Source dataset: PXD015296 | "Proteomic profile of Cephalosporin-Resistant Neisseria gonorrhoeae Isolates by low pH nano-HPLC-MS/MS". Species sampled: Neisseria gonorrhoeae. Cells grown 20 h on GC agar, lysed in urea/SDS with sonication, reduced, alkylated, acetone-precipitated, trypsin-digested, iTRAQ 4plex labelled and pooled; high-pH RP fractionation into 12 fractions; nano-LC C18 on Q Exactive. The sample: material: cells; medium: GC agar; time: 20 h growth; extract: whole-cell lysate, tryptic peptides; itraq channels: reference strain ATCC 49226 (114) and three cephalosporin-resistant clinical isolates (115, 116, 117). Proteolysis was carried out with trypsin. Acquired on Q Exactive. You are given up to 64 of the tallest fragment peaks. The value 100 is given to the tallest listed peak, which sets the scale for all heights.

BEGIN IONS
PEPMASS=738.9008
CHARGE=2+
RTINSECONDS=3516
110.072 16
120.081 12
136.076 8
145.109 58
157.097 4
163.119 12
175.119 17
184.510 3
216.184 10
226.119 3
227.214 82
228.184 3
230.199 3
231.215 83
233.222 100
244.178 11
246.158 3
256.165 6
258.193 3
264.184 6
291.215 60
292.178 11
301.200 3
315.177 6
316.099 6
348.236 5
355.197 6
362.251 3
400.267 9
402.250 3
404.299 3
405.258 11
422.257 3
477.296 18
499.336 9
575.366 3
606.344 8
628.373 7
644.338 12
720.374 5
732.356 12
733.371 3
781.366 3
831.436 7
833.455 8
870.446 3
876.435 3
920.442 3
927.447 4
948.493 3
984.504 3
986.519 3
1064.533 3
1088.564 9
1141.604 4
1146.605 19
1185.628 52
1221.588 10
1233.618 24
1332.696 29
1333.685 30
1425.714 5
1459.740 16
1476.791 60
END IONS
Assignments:
  291.22 y1
  477.30 y2
  606.34 y3
  720.37 y4
  833.46 y5
  948.49 y6
  1146.61 y8
  1233.62 y9
  244.18 b1
  644.34 b5
  216.18 a1
  400.27 a3
  1476.79 precursor
  145.11 tag ion
Interpretation: [iTRAQ4plex]-VSPTDINEWK[iTRAQ4plex], very strong, 99%
PTMs: an iTRAQ 4-plex tag on the N-terminus and an iTRAQ 4-plex tag on K10
Share of listed intensity explained: 32%
Cleavages seen: 8 of 9
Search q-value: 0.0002